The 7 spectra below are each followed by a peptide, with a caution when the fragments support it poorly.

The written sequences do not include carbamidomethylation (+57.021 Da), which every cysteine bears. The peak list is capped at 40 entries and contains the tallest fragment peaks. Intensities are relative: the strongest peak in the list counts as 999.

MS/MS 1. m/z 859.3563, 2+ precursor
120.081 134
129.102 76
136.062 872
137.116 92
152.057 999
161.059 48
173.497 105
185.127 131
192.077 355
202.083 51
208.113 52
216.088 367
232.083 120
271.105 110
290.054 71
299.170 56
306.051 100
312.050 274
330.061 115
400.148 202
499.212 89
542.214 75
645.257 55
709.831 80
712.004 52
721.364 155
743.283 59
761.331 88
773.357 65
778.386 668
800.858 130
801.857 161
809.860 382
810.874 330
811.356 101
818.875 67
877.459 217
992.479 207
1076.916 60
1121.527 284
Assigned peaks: y7 778.386; y10 1121.527; y8 877.459; y9 992.479; b4-H3PO4 400.148; y6 721.364; y1 185.127; b3-H3PO4 271.105; b5-H3PO4 499.212; y13-H3PO4++ 709.831; b7-H3PO4 743.283; y2 299.170; b2 202.083
Match: SNS[Phospho]EVEDVGPTSHNR[Label:13C(6)15N(4)] (0.90); alternatively S[Phospho]NSEVEDVGPTSHNR[Label:13C(6)15N(4)] (0.05)
Precursor mass error: +0.0 ppm; Matched intensity: 30%; From protein: Probable ATP-dependent RNA helicase DDX10 (DDX10, Q13206); Residues whose order the peaks leave open: S1-N2, S3-V5, P10-H13

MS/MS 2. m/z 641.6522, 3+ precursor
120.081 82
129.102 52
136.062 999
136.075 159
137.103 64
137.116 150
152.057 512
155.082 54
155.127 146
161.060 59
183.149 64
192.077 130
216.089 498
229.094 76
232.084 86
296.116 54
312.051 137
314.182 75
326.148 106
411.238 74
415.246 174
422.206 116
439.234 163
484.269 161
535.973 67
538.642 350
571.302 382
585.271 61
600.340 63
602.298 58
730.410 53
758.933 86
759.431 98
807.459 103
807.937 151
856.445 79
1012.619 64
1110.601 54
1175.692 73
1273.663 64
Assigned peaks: y3 415.246; b5 439.234; y4-H3PO4 484.269; Imm-Y 136.075; y14-H3PO4++ 807.937; y1-H2O 137.116; y1 155.127; b5-NH3 422.206; int PGGN 326.148; y15-H3PO4++ 856.445; int GGN 229.094; a5 411.238; y10-H3PO4 1273.663; a2 183.149; int PGGNIY 602.298; y9-H3PO4 1110.601
Match: IPGGNIYIS[Phospho]PLK[Label:13C(6)15N(2)]S[Phospho]PYK[Label:13C(6)15N(2)] (0.98)
Precursor mass error: +1.1 ppm; Matched intensity: 30%; From protein: Retinoblastoma-associated protein (RB1, P06400); Residues whose order the peaks leave open: I1-N5, I6-S13, P14-Y15

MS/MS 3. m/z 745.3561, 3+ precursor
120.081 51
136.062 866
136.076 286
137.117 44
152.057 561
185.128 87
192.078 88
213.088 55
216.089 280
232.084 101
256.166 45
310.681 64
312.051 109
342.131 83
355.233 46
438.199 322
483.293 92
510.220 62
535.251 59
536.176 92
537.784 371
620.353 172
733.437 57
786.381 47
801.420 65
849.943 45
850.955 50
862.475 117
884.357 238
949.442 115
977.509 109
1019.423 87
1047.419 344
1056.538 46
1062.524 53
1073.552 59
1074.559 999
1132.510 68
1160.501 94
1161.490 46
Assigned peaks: y9 1074.559; y9++ 537.784; b9 1047.419; b4-H3PO4 438.199; Imm-Y 136.076; b8 884.357; y5 620.353; y7 862.475; b9-H3PO4 949.442; y8 977.509; b10 1160.501; b4 536.176; y4 483.293; y1 185.128; a9 1019.423; int PDE 342.131; a10 1132.510; y14++ 801.420; y5++ 310.681; b5-H3PO4 535.251; y6 733.437; int PD 213.088; b10-H3PO4 1062.524; b8-H3PO4 786.381; y3 355.233; y9-H2O 1056.538; b10 isotope 1161.490; y2 256.166; y15++ 849.943
Match: DR[Label:13C(6)15N(4)]SS[Phospho]PPPGYIPDELHQVAR[Label:13C(6)15N(4)] (0.80); alternatively DR[Label:13C(6)15N(4)]S[Phospho]SPPPGYIPDELHQVAR[Label:13C(6)15N(4)] (0.20)
From protein: Mitogen-activated protein kinase kinase kinase 2 (MAP3K2, Q9Y2U5)

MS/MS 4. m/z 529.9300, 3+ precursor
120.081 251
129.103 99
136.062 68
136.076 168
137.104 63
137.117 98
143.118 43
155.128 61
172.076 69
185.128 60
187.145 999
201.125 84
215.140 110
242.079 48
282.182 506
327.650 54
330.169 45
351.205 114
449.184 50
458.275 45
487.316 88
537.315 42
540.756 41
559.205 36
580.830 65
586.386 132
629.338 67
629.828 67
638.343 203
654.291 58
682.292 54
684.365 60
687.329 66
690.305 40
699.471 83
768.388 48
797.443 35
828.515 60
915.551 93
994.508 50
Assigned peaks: a2 187.145; y2 282.182; y12-H3PO4++ 638.343; y5-H3PO4 586.386; y3-H3PO4 351.205; b2 215.140; y8-H3PO4 915.551; y4-H3PO4 487.316; y6-H3PO4 699.471; y12++ 687.329; y11-H3PO4++ 580.830; y5 684.365; y1 185.128; y7-H3PO4 828.515; y3 449.184; b3 330.169; y8-H3PO4++ 458.275; y10-H3PO4++ 537.315; y6 797.443
Match: TLDSGTSEIVK[Label:13C(6)15N(2)]S[Phospho]PR[Label:13C(6)15N(4)] (0.99)
Precursor mass error: +0.6 ppm; Matched intensity: 65%; From protein: ESF1 homolog (ESF1, Q9H501); Residues whose order the peaks leave open: T1-L2, S4-E8, V10-K11

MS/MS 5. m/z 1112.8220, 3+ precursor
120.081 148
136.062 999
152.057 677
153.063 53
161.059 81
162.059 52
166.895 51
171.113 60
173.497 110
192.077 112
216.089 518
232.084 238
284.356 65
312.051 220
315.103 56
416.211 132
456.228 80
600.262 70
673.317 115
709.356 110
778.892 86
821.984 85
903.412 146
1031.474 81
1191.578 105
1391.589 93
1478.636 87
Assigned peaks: nothing assigned
Match: no confident match

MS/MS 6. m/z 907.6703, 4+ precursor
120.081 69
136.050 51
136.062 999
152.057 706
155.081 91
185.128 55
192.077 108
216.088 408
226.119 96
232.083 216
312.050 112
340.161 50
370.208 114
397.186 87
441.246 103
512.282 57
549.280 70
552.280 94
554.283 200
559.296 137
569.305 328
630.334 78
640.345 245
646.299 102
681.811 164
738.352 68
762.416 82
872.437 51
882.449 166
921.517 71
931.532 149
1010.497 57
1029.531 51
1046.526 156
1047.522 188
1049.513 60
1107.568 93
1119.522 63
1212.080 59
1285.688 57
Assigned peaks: nothing assigned
Match: unidentified

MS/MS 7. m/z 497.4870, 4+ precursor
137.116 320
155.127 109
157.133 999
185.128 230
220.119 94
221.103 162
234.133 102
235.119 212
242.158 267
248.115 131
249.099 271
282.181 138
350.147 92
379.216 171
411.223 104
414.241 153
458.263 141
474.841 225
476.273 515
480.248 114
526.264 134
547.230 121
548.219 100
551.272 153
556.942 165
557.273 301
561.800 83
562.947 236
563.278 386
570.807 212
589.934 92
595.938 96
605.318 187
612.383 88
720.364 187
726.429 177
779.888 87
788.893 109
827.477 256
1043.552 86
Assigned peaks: a2 157.133; y4 476.273; y1-H2O 137.116; y2 242.158; y7 827.477; b2 185.128; int PH 235.119; y10++ 570.807; y11-H3PO4++ 605.318; y13-H3PO4++ 720.364; y6 726.429; y3 379.216; y7++ 414.241; y4-H2O 458.263; y1 155.127; y14-H3PO4++ 788.893; y5 612.383; y9 1043.552; y10-H2O++ 561.800
Match: ALQHTES[Phospho]PSETNK[Label:13C(6)15N(2)]PHSK[Label:13C(6)15N(2)] (0.95)
Precursor mass error: +0.5 ppm; Matched intensity: 58%; From protein: E3 ubiquitin-protein ligase TRIP12 (TRIP12, Q14669); Residues whose order the peaks leave open: A1-L2, Q3-S7, S9-E10

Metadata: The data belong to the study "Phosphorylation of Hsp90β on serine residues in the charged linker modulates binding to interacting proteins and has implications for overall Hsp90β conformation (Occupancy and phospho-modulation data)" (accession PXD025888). This one is from Homo sapiens. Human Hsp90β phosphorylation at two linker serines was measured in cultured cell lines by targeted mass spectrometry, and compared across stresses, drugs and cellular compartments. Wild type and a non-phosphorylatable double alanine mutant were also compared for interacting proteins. Spectrometer: Orbitrap Fusion.